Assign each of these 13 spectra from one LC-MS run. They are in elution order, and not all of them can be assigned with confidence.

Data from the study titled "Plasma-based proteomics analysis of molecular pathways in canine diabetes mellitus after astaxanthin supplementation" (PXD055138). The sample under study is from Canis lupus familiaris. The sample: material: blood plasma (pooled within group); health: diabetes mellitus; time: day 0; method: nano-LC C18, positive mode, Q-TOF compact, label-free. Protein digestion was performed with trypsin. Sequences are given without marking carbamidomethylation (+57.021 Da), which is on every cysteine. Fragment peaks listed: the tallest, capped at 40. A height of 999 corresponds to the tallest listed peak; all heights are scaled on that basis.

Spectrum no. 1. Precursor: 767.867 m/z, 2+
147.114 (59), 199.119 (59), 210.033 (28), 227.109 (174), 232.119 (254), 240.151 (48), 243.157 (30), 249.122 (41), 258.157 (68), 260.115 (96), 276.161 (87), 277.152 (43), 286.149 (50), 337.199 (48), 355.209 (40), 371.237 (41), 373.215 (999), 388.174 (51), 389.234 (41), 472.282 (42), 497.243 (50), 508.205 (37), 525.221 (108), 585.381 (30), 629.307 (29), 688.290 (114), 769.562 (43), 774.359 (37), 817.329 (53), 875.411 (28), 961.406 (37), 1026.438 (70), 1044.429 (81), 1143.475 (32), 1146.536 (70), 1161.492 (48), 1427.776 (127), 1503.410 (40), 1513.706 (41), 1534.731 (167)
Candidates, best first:
- CVQHYEGSTVPEK at M+1 | 0.99
PTMs: only the fixed ones; Bond coverage: 10 of 12; Measured neutral mass: 1533.719 Da (M+1 peak); Residues the ladder does not order: C1-V2, G7-S8
Peak identities: {"147.11": "y1+", "227.11": "internal-PE", "232.12": "a2+", "258.16": "y2-H2O+", "260.12": "b2+", "276.16": "y2+", "355.21": "y3-H2O+", "373.22": "y3+", "388.17": "b3+", "472.28": "y4+", "508.21": "b4-NH3+", "525.22": "b4+", "629.31": "y11-NH3++", "688.29": "b5+", "817.33": "b6+", "961.41": "b8+", "1044.43": "b9-H2O+", "1143.48": "b10-H2O+", "1146.54": "y10+", "1161.49": "b10+"}

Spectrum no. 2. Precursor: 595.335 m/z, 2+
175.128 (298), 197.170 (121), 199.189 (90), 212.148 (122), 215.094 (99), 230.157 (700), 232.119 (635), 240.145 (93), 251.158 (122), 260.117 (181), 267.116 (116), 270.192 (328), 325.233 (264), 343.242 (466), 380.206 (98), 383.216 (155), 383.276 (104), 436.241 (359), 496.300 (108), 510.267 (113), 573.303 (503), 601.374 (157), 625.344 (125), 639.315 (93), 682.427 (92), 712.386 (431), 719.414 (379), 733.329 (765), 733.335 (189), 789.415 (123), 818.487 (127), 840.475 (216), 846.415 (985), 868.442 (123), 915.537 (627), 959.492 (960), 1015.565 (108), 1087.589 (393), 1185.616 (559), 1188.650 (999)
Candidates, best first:
- TKLLCHGGFR at M+1 | 0.99
PTMs: only the fixed ones; Bond coverage: 7 of 9; Measured neutral mass: 1188.655 Da (M+1 peak); Residues the ladder does not order: G7-F9
Peak identities: {"175.13": "y1+", "212.15": "b2-H2O+", "230.16": "b2+", "325.23": "b3-H2O+", "343.24": "b3+", "436.24": "y4+", "573.30": "y5+", "733.33": "y6+", "846.42": "y7+", "959.49": "y8+", "1087.59": "y9+", "1188.65": "precursor+"}

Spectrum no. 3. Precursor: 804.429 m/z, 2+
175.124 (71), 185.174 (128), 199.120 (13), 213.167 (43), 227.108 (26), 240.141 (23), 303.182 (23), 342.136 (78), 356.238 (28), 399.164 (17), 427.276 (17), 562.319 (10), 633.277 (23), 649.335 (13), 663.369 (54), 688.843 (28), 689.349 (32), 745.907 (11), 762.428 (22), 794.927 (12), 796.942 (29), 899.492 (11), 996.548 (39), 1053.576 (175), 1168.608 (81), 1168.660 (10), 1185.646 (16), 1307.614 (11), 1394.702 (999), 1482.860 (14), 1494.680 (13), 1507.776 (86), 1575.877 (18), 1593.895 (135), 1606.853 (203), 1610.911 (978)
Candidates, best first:
- VLPEDGPHVTCVKR at M+1 | 0.99
PTMs: only the fixed ones; Bond coverage: 11 of 13; Measured neutral mass: 1606.843 Da (M+1 peak); Residues the ladder does not order: C11-K13
Peak identities: {"175.12": "y1+", "185.17": "a2+", "213.17": "b2+", "227.11": "internal-PE", "342.14": "internal-PED", "562.32": "y4+", "633.28": "internal-PEDGPH", "649.34": "y11++", "663.37": "y5+", "688.84": "y12-H2O++", "689.35": "y12-NH3++", "745.91": "y13-NH3++", "762.43": "y6+", "794.93": "precursor-H2O++", "899.49": "y7+", "996.55": "y8+", "1053.58": "y9+", "1168.61": "y10+", "1394.70": "y12+", "1507.78": "y13+", "1606.85": "precursor+"}

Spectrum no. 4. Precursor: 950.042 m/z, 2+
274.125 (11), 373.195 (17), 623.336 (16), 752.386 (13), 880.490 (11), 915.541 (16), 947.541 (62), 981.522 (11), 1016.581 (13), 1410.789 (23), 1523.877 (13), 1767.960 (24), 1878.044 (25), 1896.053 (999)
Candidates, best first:
- LCVLHEKTPVSERVTK at M+3 | 0.90
PTMs: only the fixed ones; Bond coverage: 7 of 15; Measured neutral mass: 1898.069 Da (M+3 peak); Residues the ladder does not order: L1-C2, P9-K16
Peak identities: {"274.13": "b2+", "373.20": "b3+", "623.34": "b5+", "752.39": "b6+", "880.49": "b7+", "915.54": "y8+", "981.52": "b8+", "1016.58": "y9+", "1410.79": "y12+", "1523.88": "y13+", "1896.05": "precursor+"}

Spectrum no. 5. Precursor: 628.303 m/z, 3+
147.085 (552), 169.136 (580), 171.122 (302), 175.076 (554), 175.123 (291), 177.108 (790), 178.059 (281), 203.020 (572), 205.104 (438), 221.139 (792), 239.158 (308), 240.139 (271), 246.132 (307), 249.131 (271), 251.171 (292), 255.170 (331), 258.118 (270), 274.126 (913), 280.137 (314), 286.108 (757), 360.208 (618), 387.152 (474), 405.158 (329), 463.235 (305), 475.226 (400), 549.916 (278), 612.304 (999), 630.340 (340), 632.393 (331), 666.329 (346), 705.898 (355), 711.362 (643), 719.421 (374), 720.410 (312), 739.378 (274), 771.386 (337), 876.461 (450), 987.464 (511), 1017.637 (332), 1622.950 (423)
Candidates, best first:
- SSETFSQKFEVHDANR at M+1 | 0.95
PTMs: none; Bond coverage: 8 of 15; Measured neutral mass: 1881.887 Da (M+1 peak); Residues the ladder does not order: E3-T4, F5-K8, F9-E10, A14-N15
Peak identities: {"147.09": "a2+", "175.08": "b2+", "175.12": "y1+", "286.11": "b3-H2O+", "360.21": "y3+", "387.15": "b4-H2O+", "405.16": "b4+", "475.23": "y4+", "612.30": "y5+", "711.36": "y6+", "739.38": "y12++", "987.46": "y8+"}

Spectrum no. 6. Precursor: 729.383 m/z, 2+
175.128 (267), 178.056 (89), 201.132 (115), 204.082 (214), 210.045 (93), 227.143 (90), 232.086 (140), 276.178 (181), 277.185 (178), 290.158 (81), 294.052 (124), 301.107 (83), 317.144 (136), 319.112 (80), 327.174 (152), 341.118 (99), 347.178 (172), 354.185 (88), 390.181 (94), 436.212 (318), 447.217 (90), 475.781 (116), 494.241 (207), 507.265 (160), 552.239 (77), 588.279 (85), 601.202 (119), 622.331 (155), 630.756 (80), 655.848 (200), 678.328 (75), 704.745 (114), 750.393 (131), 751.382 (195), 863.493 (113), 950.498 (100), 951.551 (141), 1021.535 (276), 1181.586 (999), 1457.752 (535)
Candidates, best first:
- FKCASLQKFGDR at M+1 | 0.99
PTMs: only the fixed ones; Bond coverage: 10 of 11; Measured neutral mass: 1456.751 Da (M+1 peak); Residues the ladder does not order: F1-K2
Peak identities: {"175.13": "y1+", "276.18": "b2+", "290.16": "y2+", "319.11": "internal-CAS", "347.18": "y3+", "354.19": "b6++", "436.21": "b3+", "494.24": "y4+", "622.33": "y5+", "750.39": "y6+", "863.49": "y7+", "950.50": "y8+", "1021.54": "y9+", "1181.59": "y10+"}

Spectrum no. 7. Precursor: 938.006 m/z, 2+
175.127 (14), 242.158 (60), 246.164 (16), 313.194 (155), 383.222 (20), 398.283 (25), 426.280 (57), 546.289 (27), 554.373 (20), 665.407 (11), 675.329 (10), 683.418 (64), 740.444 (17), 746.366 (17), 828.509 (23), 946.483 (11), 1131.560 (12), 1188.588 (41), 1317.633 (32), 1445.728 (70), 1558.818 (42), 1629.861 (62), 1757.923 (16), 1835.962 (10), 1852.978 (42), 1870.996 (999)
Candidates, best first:
- LEALKEGGGASLAEYHAR at M+3 | 0.99
PTMs: none; Bond coverage: 11 of 17; Measured neutral mass: 1873.997 Da (M+3 peak); Residues the ladder does not order: L1-E2, G8-A10, S11-L12, H16-R18
Peak identities: {"383.22": "y3+", "546.29": "y4+", "675.33": "y5+", "746.37": "y6+", "946.48": "y8+", "1131.56": "y11+", "1188.59": "y12+", "1317.63": "y13+", "1445.73": "y14+", "1558.82": "y15+", "1629.86": "y16+"}

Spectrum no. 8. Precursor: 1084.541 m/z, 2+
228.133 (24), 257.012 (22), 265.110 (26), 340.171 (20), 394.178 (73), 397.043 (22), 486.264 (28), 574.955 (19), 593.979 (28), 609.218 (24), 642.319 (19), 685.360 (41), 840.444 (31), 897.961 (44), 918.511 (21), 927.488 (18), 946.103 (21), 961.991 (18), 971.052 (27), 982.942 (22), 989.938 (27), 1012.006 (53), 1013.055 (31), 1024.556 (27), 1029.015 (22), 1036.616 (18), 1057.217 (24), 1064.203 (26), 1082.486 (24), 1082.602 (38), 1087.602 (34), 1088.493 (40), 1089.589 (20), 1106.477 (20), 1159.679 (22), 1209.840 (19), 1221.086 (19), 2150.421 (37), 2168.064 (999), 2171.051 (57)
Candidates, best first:
- LPECEAVCGKPKNPVDQVQ | 0.90
PTMs: only the fixed ones; Bond coverage: 6 of 18; Measured neutral mass: 2167.067 Da; Residues the ladder does not order: L1-K10, K12-N13, P14-V15, V18-Q19
Peak identities: {"685.36": "y6+", "840.44": "b15++", "897.96": "b16++", "927.49": "y8+", "961.99": "b17++", "1024.56": "y9+"}

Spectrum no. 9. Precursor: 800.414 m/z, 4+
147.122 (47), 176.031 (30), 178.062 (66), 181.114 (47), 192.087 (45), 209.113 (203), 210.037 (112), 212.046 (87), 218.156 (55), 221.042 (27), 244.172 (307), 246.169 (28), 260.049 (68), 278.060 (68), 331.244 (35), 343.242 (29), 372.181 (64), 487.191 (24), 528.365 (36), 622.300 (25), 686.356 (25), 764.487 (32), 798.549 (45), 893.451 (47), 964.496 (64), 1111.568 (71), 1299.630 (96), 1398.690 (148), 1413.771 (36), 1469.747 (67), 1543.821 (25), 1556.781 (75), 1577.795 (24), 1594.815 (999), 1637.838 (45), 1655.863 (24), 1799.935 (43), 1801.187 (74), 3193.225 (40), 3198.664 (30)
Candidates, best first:
- AHYDLRHAFMGVASVESASGEAFHVGKVPK at M+1 | 0.99
PTMs: none; Bond coverage: 17 of 29; Measured neutral mass: 3197.627 Da (M+1 peak); Residues the ladder does not order: A1-H2, L5-H7, M10-G11, S17-F23, H24-V25, G26-K27
Peak identities: {"147.12": "y1+", "181.11": "a2+", "209.11": "b2+", "244.17": "y2+", "343.24": "y3+", "372.18": "b3+", "487.19": "b4+", "528.37": "y5+", "764.49": "y7+", "893.45": "b7+", "964.50": "b8+", "1111.57": "b9+", "1299.63": "b11+", "1398.69": "b12+", "1413.77": "y14+", "1469.75": "b13+", "1556.78": "b14+", "1637.84": "b15-H2O+", "1655.86": "b15+", "1799.94": "y18+"}

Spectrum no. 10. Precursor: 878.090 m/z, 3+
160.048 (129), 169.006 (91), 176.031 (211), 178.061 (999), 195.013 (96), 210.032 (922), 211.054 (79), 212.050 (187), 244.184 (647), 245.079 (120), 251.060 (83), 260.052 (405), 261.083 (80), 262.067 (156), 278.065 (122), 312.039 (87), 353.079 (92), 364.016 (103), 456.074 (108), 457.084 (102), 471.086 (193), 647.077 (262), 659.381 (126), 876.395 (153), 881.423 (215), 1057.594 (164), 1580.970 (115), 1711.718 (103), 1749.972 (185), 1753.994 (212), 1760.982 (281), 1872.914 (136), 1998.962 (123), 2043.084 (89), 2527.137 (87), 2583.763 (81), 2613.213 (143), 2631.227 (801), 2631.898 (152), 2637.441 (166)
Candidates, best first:
- EDSEQCIHAEDFIHEGIIYTPK at M+1 | 0.60
Measured neutral mass: 2631.248 Da (M+1 peak)
Peak identities: {"245.08": "b2+", "659.38": "y11++", "1057.59": "y9+", "1711.72": "b14+", "2631.23": "precursor+"}

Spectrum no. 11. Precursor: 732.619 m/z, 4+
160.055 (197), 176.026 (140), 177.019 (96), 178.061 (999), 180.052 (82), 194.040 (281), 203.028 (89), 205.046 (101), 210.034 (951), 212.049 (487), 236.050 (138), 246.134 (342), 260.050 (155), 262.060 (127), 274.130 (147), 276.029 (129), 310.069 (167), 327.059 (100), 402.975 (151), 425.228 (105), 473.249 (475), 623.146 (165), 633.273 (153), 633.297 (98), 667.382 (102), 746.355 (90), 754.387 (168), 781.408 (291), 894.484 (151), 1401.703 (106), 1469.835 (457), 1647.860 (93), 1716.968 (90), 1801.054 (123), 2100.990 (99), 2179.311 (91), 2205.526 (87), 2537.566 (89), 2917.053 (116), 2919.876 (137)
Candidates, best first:
- HSTVLENLPNKADLDQYELLCPDNK at M+1 | 0.70
- HSTVLENLPN[Deamidated]KADLDQYELLCPDNK | 0.10
- HSTVLENLPNKADLDQ[Deamidated]YELLCPDNK | 0.10
Measured neutral mass: 2926.447 Da (M+1 peak)
Peak identities for the first candidate: {"425.23": "b4+", "473.25": "y4+", "633.27": "y5+", "667.38": "b6+", "746.36": "y6+", "754.39": "y12++", "781.41": "b7+", "894.48": "b8+", "1401.70": "b13-H2O+", "1647.86": "b15+"}

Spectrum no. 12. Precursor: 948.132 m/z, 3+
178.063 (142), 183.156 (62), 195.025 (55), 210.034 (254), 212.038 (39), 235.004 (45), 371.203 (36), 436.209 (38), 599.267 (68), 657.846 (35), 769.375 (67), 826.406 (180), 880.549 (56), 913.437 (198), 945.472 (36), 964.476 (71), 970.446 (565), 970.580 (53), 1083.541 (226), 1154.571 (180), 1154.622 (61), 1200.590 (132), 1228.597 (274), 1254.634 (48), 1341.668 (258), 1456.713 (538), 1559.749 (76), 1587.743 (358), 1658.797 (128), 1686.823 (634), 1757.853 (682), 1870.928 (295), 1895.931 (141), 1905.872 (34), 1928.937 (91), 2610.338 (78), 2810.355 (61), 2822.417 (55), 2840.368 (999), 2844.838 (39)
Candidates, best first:
- SSSNPDRISFHLDMVALGSGGLYTCR at M+2 | 0.90
PTMs: only the fixed ones; Bond coverage: 12 of 25; Measured neutral mass: 2841.374 Da (M+2 peak); Residues the ladder does not order: S1-H11, G21-L22, T24-R26
Peak identities: {"436.21": "y3+", "599.27": "y4+", "769.38": "y6+", "826.41": "y7+", "913.44": "y8+", "964.48": "b18++", "970.45": "y9+", "1083.54": "y10+", "1154.57": "y11+", "1200.59": "a11+", "1228.60": "b11+", "1341.67": "b12+", "1456.71": "b13+", "1559.75": "a14+", "1587.74": "b14+", "1658.80": "a15+", "1686.82": "b15+", "1757.85": "b16+", "1870.93": "b17+", "2840.37": "precursor+"}

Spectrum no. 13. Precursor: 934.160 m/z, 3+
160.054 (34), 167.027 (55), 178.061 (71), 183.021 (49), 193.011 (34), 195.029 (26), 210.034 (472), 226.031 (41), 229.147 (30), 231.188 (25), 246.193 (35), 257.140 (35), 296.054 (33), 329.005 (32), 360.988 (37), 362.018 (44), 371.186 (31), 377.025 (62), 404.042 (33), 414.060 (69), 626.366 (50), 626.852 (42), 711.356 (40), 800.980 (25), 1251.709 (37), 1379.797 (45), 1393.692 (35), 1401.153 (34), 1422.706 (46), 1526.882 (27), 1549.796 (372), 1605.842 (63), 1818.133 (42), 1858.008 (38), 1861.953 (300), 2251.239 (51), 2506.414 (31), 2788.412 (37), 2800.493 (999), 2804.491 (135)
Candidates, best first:
- PPTCYAKVLDEFKPLVDEPQNLVK | 0.60
Measured neutral mass: 2799.458 Da
Peak identities: {"626.37": "y11++", "711.36": "b12++", "1251.71": "y11+", "1379.80": "y12+", "1526.88": "y13+", "1549.80": "b13+", "2800.49": "precursor+"}